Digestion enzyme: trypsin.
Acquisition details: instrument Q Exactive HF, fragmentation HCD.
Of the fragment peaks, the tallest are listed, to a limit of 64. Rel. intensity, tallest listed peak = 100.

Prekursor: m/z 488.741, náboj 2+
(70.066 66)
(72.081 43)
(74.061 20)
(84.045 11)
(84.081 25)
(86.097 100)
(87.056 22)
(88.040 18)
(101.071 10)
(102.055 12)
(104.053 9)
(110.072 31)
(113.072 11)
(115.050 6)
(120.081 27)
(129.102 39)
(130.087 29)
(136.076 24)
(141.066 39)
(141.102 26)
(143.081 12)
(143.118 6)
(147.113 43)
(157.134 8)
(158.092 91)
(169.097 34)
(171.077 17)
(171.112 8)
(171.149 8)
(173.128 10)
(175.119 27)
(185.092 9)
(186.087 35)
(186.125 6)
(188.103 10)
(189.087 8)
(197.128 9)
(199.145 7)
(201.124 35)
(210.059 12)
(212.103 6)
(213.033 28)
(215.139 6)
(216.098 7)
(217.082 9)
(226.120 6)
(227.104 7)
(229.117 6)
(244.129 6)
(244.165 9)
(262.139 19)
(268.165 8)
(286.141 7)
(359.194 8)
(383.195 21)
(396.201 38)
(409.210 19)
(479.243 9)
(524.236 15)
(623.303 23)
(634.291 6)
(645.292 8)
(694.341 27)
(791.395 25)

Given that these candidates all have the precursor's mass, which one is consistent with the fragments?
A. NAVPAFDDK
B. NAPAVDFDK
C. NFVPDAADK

B (NAPAVDFDK).

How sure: 0.99
Peak annotations: imm. P at 70.066 | imm. V at 72.081 | imm. K-NH3 at 84.081 | a1 at 87.056 | imm. D at 88.040 | imm. F at 120.081 | y1-H2O at 129.102 | y1-NH3 at 130.087 | int(AP-CO) at 141.102 | int(AV-CO) at 143.118 | y1 at 147.113 | a2 at 158.092 | int(AP) at 169.097 | int(AV) at 171.112 | b2 at 186.087 | y2-H2O at 244.129 | y2 at 262.139 | int(PAV) at 268.165 | int(AVD) at 286.141 | int(PAVD) at 383.195 | y7++ at 396.201 | y3 at 409.210 | y4 at 524.236 | y5 at 623.303 | int(PAVDFD) at 645.292 | y6 at 694.341 | y7 at 791.395